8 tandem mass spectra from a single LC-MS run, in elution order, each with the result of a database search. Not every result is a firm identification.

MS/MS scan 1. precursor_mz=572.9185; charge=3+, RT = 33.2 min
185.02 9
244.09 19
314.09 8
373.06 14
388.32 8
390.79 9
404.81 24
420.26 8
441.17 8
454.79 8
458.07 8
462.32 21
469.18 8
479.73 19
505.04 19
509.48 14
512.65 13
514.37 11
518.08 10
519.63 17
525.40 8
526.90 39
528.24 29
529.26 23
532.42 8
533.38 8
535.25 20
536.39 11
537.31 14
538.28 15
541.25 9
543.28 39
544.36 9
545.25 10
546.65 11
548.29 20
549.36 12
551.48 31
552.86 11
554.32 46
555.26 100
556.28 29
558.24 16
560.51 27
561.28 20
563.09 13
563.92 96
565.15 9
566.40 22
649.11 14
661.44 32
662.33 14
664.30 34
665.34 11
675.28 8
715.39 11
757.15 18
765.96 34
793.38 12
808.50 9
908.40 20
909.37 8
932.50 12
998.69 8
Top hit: KGAYGALM[Oxidation]DEEDEGSK picked at isotope +1
P(correct): 0.99
Cleavages seen: 7 of 15
Fragment ions:
185.02 9 none
244.09 19 none
314.09 8 none
373.06 14 none
388.32 8 none
390.79 9 none
404.81 24 b8^2+
420.26 8 y4 or b4
441.17 8 none
454.79 8 y8^2+
458.07 8 none
462.32 21 b9^2+
469.18 8 none
479.73 19 none
505.04 19 none
509.48 14 none
512.65 13 none
514.37 11 none
518.08 10 none
519.63 17 none
525.40 8 none
526.90 39 b10^2+
528.24 29 y9^2+
529.26 23 none
532.42 8 none
533.38 8 none
535.25 20 y5
536.39 11 none
537.31 14 none
538.28 15 none
541.25 9 none
543.28 39 none
544.36 9 none
545.25 10 none
546.65 11 none
548.29 20 b6
549.36 12 none
551.48 31 none
552.86 11 none
554.32 46 none
555.26 100 none
556.28 29 none
558.24 16 none
560.51 27 none
561.28 20 none
563.09 13 none
563.92 96 none
565.15 9 none
566.40 22 none
649.11 14 y12^2+ or b12^2+
661.44 32 b7
662.33 14 b7 isotope
664.30 34 y6
665.34 11 y6 isotope
675.28 8 none
715.39 11 none
757.15 18 none
765.96 34 y14^2+
793.38 12 y7
808.50 9 b8
908.40 20 y8
909.37 8 y8 isotope
932.50 12 none
998.69 8 none

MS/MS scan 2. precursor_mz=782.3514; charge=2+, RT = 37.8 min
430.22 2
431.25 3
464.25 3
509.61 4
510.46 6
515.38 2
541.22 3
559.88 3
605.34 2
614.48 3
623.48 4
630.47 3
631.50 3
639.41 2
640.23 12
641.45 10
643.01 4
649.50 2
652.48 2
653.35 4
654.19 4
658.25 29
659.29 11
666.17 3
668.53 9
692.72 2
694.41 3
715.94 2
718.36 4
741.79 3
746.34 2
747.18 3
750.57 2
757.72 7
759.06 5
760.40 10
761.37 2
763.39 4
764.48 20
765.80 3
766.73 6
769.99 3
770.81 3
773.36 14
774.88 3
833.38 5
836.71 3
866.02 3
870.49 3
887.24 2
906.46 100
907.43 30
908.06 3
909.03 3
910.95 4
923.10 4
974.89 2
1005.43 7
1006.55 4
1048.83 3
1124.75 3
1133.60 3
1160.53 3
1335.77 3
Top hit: DLSDQVPDTESETK
P(correct): 0.90
Cleavages seen: 6 of 13; Cleavage: one end was not made by the enzyme
Fragment ions:
430.22 2 none
431.25 3 b4
464.25 3 y4
509.61 4 none
510.46 6 none
515.38 2 none
541.22 3 b5-H2O
559.88 3 none
605.34 2 none
614.48 3 none
623.48 4 none
630.47 3 none
631.50 3 none
639.41 2 none
640.23 12 b6-H2O
641.45 10 none
643.01 4 none
649.50 2 none
652.48 2 none
653.35 4 none
654.19 4 none
658.25 29 b6
659.29 11 b6 isotope
666.17 3 none
668.53 9 y12^2+
692.72 2 none
694.41 3 y6
715.94 2 none
718.36 4 none
741.79 3 none
746.34 2 none
747.18 3 none
750.57 2 none
757.72 7 none
759.06 5 none
760.40 10 none
761.37 2 none
763.39 4 none
764.48 20 none
765.80 3 none
766.73 6 none
769.99 3 none
770.81 3 none
773.36 14 parent-H2O^2+
774.88 3 none
833.38 5 none
836.71 3 none
866.02 3 none
870.49 3 b8
887.24 2 none
906.46 100 y8
907.43 30 y8 isotope
908.06 3 none
909.03 3 none
910.95 4 none
923.10 4 none
974.89 2 none
1005.43 7 y9
1006.55 4 y9 isotope
1048.83 3 none
1124.75 3 none
1133.60 3 y10
1160.53 3 none
1335.77 3 none

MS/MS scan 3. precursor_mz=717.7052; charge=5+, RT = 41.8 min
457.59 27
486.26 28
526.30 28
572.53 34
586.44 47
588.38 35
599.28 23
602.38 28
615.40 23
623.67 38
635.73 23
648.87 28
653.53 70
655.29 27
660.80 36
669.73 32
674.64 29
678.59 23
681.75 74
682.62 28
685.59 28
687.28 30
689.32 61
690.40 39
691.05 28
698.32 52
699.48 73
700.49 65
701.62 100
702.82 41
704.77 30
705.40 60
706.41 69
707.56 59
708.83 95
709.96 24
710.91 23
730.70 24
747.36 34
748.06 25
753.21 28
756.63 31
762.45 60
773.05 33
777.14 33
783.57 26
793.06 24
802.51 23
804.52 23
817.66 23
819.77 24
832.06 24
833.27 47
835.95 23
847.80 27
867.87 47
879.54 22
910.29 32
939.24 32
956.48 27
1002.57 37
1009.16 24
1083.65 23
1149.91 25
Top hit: Q[Deamidated]QDMISHDELM[Oxidation]VHEETVKNDEEQMETHER
P(correct): 0.10
Runners-up: QQDMISHDELM[Oxidation]VHEETVKN[Deamidated]DEEQMETHER, probability 0.05; QQ[Deamidated]DMISHDELM[Oxidation]VHEETVKNDEEQMETHER, probability 0.05; QQDMISHDELM[Oxidation]VHEETVKNDEEQMETHER picked at isotope +1, probability 0.05
Deamidation and a 13C precursor both add about 1 Da.
Fragment ions (top candidate):
457.59 27 none
486.26 28 b4-H2O
526.30 28 none
572.53 34 none
586.44 47 none
588.38 35 none
599.28 23 b5-H2O
602.38 28 none
615.40 23 none
623.67 38 none
635.73 23 none
648.87 28 none
653.53 70 none
655.29 27 none
660.80 36 none
669.73 32 none
674.64 29 none
678.59 23 none
681.75 74 none
682.62 28 none
685.59 28 none
687.28 30 none
689.32 61 none
690.40 39 none
691.05 28 none
698.32 52 none
699.48 73 none
700.49 65 none
701.62 100 none
702.82 41 none
704.77 30 none
705.40 60 none
706.41 69 none
707.56 59 none
708.83 95 none
709.96 24 none
710.91 23 none
730.70 24 none
747.36 34 none
748.06 25 none
753.21 28 none
756.63 31 none
762.45 60 none
773.05 33 none
777.14 33 none
783.57 26 none
793.06 24 none
802.51 23 y6
804.52 23 none
817.66 23 none
819.77 24 none
832.06 24 none
833.27 47 none
835.95 23 none
847.80 27 none
867.87 47 none
879.54 22 none
910.29 32 none
939.24 32 none
956.48 27 b8
1002.57 37 y16^2+
1009.16 24 none
1083.65 23 none
1149.91 25 none

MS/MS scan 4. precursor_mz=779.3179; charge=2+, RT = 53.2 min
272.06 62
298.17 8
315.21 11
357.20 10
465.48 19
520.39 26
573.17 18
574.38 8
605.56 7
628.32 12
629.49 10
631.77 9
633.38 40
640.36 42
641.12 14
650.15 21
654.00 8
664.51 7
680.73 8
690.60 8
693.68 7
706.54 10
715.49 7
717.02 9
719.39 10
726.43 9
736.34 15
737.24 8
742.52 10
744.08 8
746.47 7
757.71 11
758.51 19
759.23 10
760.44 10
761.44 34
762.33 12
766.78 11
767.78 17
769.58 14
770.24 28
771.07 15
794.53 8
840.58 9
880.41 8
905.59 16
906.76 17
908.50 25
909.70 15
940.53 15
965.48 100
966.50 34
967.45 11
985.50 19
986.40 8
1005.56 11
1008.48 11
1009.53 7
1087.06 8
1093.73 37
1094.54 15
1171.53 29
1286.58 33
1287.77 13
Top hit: DYWQGN[Deamidated]GYWDPR
P(correct): 0.70
Fragment ions:
272.06 62 y2
298.17 8 none
315.21 11 none
357.20 10 none
465.48 19 b3
520.39 26 none
573.17 18 y4
574.38 8 none
605.56 7 none
628.32 12 none
629.49 10 none
631.77 9 none
633.38 40 b5-NH3
640.36 42 y10^2+
641.12 14 none
650.15 21 b5
654.00 8 none
664.51 7 none
680.73 8 none
690.60 8 none
693.68 7 none
706.54 10 none
715.49 7 none
717.02 9 none
719.39 10 y5-NH3
726.43 9 none
736.34 15 y5
737.24 8 y5 isotope
742.52 10 none
744.08 8 none
746.47 7 none
757.71 11 none
758.51 19 none
759.23 10 none
760.44 10 none
761.44 34 none
762.33 12 none
766.78 11 none
767.78 17 none
769.58 14 none
770.24 28 parent-H2O^2+
771.07 15 none
794.53 8 a7
840.58 9 none
880.41 8 none
905.59 16 none
906.76 17 none
908.50 25 y7
909.70 15 y7 isotope
940.53 15 none
965.48 100 y8
966.50 34 y8 isotope
967.45 11 none
985.50 19 b8
986.40 8 b8 isotope
1005.56 11 none
1008.48 11 none
1009.53 7 none
1087.06 8 none
1093.73 37 y9
1094.54 15 y9 isotope
1171.53 29 b9
1286.58 33 b10
1287.77 13 b10 isotope

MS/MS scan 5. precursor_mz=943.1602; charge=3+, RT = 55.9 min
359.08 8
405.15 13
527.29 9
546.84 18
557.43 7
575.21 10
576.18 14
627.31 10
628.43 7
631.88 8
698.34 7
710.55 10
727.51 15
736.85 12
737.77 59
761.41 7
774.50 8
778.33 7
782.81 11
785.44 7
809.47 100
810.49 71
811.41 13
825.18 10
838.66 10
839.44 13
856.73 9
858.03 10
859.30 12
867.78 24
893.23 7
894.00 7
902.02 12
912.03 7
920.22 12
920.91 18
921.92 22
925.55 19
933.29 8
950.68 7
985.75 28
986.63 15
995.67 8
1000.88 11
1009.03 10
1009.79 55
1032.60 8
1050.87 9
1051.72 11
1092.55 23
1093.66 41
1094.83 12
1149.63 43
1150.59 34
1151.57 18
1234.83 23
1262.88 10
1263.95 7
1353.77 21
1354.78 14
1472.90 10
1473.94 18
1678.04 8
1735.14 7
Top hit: SIKVEAVEEPEAAPILGPGEPGPQAPSR picked at isotope +2
P(correct): 0.90
Cleavages seen: 11 of 27
Fragment ions:
359.08 8 none
405.15 13 none
527.29 9 none
546.84 18 y11^2+
557.43 7 b5
575.21 10 none
576.18 14 none
627.31 10 none
628.43 7 b6
631.88 8 y13^2+
698.34 7 none
710.55 10 b7-NH3
727.51 15 b7
736.85 12 y15^2+
737.77 59 none
761.41 7 none
774.50 8 none
778.33 7 none
782.81 11 b15^2+
785.44 7 none
809.47 100 y8
810.49 71 none
811.41 13 none
825.18 10 none
838.66 10 none
839.44 13 b16^2+ or b8-NH3
856.73 9 none
858.03 10 none
859.30 12 none
867.78 24 b17^2+
893.23 7 none
894.00 7 none
902.02 12 none
912.03 7 y19-H2O^2+
920.22 12 none
920.91 18 y19^2+
921.92 22 none
925.55 19 none
933.29 8 none
950.68 7 none
985.75 28 y20^2+
986.63 15 none
995.67 8 y10
1000.88 11 none
1009.03 10 b20^2+
1009.79 55 none
1032.60 8 none
1050.87 9 none
1051.72 11 none
1092.55 23 y11
1093.66 41 none
1094.83 12 none
1149.63 43 y12
1150.59 34 y12 isotope
1151.57 18 none
1234.83 23 none
1262.88 10 none
1263.95 7 none
1353.77 21 b13
1354.78 14 b13 isotope
1472.90 10 y15
1473.94 18 none
1678.04 8 none
1735.14 7 none

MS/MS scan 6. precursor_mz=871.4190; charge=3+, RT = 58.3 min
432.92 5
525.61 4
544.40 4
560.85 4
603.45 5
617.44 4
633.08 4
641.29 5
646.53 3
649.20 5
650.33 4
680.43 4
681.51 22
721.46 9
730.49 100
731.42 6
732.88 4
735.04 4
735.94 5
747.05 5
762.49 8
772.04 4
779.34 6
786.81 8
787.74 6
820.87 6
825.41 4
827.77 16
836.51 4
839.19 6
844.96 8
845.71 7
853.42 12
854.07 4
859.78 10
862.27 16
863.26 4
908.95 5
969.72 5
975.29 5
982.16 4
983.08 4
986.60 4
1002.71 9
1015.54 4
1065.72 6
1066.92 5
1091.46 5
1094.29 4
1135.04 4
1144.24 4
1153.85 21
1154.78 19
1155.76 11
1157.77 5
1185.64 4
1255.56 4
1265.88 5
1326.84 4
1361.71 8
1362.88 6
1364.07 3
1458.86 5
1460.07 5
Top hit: LALPGHAESYNPPPEYLLSEEER picked at isotope +1
P(correct): 0.30
Runners-up: LALPGHAESYN[Deamidated]PPPEYLLSEEER, probability 0.05
Deamidation and a 13C precursor both add about 1 Da.
Fragment ions (top candidate):
432.92 5 none
525.61 4 none
544.40 4 y4-H2O
560.85 4 none
603.45 5 none
617.44 4 none
633.08 4 none
641.29 5 none
646.53 3 none
649.20 5 none
650.33 4 none
680.43 4 none
681.51 22 y11^2+
721.46 9 none
730.49 100 none
731.42 6 none
732.88 4 none
735.04 4 none
735.94 5 none
747.05 5 none
762.49 8 y6
772.04 4 none
779.34 6 none
786.81 8 none
787.74 6 none
820.87 6 none
825.41 4 none
827.77 16 none
836.51 4 none
839.19 6 none
844.96 8 none
845.71 7 none
853.42 12 none
854.07 4 none
859.78 10 y14-H2O^2+ or b16-H2O^2+
862.27 16 none
863.26 4 none
908.95 5 none
969.72 5 none
975.29 5 none
982.16 4 b18^2+
983.08 4 none
986.60 4 none
1002.71 9 none
1015.54 4 none
1065.72 6 none
1066.92 5 none
1091.46 5 none
1094.29 4 none
1135.04 4 none
1144.24 4 none
1153.85 21 b11
1154.78 19 none
1155.76 11 none
1157.77 5 y20^2+
1185.64 4 none
1255.56 4 none
1265.88 5 none
1326.84 4 none
1361.71 8 y11
1362.88 6 y11 isotope
1364.07 3 none
1458.86 5 y12
1460.07 5 none

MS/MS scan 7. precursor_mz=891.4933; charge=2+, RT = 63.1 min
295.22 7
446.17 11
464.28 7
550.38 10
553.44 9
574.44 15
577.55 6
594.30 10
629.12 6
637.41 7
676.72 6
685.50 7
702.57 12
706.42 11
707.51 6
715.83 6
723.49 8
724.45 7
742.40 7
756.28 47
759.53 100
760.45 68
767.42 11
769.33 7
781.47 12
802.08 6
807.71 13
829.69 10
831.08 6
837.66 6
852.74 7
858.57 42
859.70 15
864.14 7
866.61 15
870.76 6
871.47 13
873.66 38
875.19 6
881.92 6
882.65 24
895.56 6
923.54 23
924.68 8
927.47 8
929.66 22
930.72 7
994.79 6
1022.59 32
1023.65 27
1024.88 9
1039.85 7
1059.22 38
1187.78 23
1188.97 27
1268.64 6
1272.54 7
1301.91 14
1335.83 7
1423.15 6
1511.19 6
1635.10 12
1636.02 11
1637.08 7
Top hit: GVNPLLEEAVGQQSLVK picked at isotope +1
P(correct): 0.99
Cleavages seen: 10 of 16
Fragment ions:
295.22 7 none
446.17 11 none
464.28 7 b5-NH3
550.38 10 none
553.44 9 none
574.44 15 y5
577.55 6 b6-NH3
594.30 10 b6 or y11^2+
629.12 6 none
637.41 7 none
676.72 6 none
685.50 7 y6-NH3
702.57 12 y6
706.42 11 b7-NH3
707.51 6 none
715.83 6 none
723.49 8 b7
724.45 7 none
742.40 7 y7-NH3
756.28 47 y14^2+
759.53 100 y7
760.45 68 none
767.42 11 none
769.33 7 none
781.47 12 none
802.08 6 none
807.71 13 none
829.69 10 none
831.08 6 none
837.66 6 none
852.74 7 none
858.57 42 y8
859.70 15 y8 isotope
864.14 7 none
866.61 15 none
870.76 6 none
871.47 13 none
873.66 38 none
875.19 6 none
881.92 6 none
882.65 24 none
895.56 6 a9
923.54 23 b9
924.68 8 b9 isotope
927.47 8 none
929.66 22 y9
930.72 7 y9 isotope
994.79 6 none
1022.59 32 b10
1023.65 27 none
1024.88 9 none
1039.85 7 none
1059.22 38 none
1187.78 23 y11
1188.97 27 none
1268.64 6 none
1272.54 7 none
1301.91 14 none
1335.83 7 b13
1423.15 6 none
1511.19 6 none
1635.10 12 b16
1636.02 11 b16 isotope
1637.08 7 none

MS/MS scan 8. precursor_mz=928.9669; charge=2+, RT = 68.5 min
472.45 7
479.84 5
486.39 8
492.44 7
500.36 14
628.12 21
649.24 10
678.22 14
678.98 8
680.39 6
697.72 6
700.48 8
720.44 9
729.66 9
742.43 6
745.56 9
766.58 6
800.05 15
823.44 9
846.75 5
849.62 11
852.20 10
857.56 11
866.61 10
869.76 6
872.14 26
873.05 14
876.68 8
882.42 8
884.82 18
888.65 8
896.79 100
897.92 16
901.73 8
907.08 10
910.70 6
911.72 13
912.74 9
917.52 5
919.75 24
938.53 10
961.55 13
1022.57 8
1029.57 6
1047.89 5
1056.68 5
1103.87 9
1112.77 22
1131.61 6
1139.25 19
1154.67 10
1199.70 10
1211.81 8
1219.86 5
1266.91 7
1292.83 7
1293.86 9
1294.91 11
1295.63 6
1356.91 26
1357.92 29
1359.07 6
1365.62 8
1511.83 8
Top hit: LPDSSPFSSFISVM[Oxidation]PTK picked at isotope +1
P(correct): 0.90
Cleavages seen: 8 of 16
Fragment ions:
472.45 7 a5
479.84 5 none
486.39 8 none
492.44 7 y4
500.36 14 b5
628.12 21 none
649.24 10 none
678.22 14 y6
678.98 8 none
680.39 6 none
697.72 6 none
700.48 8 none
720.44 9 none
729.66 9 none
742.43 6 none
745.56 9 none
766.58 6 none
800.05 15 none
823.44 9 y15^2+
846.75 5 none
849.62 11 none
852.20 10 none
857.56 11 none
866.61 10 none
869.76 6 none
872.14 26 y16^2+
873.05 14 none
876.68 8 none
882.42 8 none
884.82 18 none
888.65 8 none
896.79 100 none
897.92 16 none
901.73 8 none
907.08 10 none
910.70 6 none
911.72 13 none
912.74 9 none
917.52 5 none
919.75 24 parent-H2O^2+
938.53 10 y8
961.55 13 none
1022.57 8 none
1029.57 6 none
1047.89 5 none
1056.68 5 none
1103.87 9 none
1112.77 22 y10
1131.61 6 none
1139.25 19 none
1154.67 10 none
1199.70 10 none
1211.81 8 none
1219.86 5 none
1266.91 7 none
1292.83 7 none
1293.86 9 none
1294.91 11 none
1295.63 6 none
1356.91 26 y12
1357.92 29 none
1359.07 6 none
1365.62 8 none
1511.83 8 b14

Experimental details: This one is from Homo sapiens. Proteolysis was carried out with trypsin. The fragmentation method was CID, and the measurements were made on LTQ Orbitrap Velos. Fragments were measured at unit resolution, so match them within 0.5 m/z.